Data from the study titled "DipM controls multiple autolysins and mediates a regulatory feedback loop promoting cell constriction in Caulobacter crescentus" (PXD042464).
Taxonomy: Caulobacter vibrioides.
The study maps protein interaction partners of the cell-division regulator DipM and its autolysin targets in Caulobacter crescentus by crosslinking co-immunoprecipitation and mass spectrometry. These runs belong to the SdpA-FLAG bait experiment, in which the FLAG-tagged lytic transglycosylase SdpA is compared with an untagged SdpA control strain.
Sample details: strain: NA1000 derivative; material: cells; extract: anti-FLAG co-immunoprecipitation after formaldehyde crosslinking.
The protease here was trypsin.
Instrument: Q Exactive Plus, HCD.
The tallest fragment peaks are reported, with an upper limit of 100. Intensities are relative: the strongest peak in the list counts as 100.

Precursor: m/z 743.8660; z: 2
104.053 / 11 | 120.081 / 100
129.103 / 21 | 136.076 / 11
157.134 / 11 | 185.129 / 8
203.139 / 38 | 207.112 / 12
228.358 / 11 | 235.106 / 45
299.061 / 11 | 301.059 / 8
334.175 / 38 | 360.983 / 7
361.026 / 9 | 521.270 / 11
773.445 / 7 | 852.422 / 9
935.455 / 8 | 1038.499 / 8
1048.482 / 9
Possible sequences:
* AYVVQTGDTMFAIA	0.80
Neutral mass: 1485.717 Da
Marked peaks: imm F 120.081, b2 235.106, b3 334.175, y2 203.139, a2 207.112, imm M 104.053, imm Y 136.076, b10-H2O 1048.482, y2-H2O 185.129, b9 935.455